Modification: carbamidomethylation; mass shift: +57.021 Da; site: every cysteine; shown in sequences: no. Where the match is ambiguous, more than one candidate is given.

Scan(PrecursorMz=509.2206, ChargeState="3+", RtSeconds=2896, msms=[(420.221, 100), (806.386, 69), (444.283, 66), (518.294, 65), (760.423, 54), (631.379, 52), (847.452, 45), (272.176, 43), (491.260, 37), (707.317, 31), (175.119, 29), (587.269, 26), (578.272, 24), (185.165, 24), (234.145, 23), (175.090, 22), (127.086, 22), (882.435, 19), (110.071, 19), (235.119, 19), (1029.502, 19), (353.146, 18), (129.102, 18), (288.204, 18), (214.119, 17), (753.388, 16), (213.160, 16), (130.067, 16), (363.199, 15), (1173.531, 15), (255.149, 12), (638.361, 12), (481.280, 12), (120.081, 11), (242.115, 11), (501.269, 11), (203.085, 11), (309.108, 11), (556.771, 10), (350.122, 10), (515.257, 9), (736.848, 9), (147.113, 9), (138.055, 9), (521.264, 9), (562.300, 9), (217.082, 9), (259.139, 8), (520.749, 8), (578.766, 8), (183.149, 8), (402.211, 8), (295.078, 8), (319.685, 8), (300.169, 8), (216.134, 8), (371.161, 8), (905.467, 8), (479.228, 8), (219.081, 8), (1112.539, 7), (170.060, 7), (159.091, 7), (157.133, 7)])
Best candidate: MAM[+15.9949]M[+15.9949]FEDGHPLSK - more likely than not; M[+15.9949]AMM[+15.9949]FEDGHPLSK - less likely
The doubt is over which residue is modified.
Matched peaks for the leading candidate: 110.071 Imm-H; 120.081 Imm-F; 129.102 y1-H2O; 147.113 y1; 175.090 a2; 203.085 b2; 216.134 y2-H2O; 234.145 y2; 319.685 y6^2+; 350.122 b3; 444.283 y4; 515.257 y9^2+; 638.361 y6; 753.388 y7; 882.435 y8; 1029.502 y9; 1112.539 y10-CH4SO

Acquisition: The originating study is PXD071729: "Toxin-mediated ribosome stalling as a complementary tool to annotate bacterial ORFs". The sample is from Mycobacterium tuberculosis H37Rv. Cleaved with trypsin. The data come from Orbitrap Eclipse.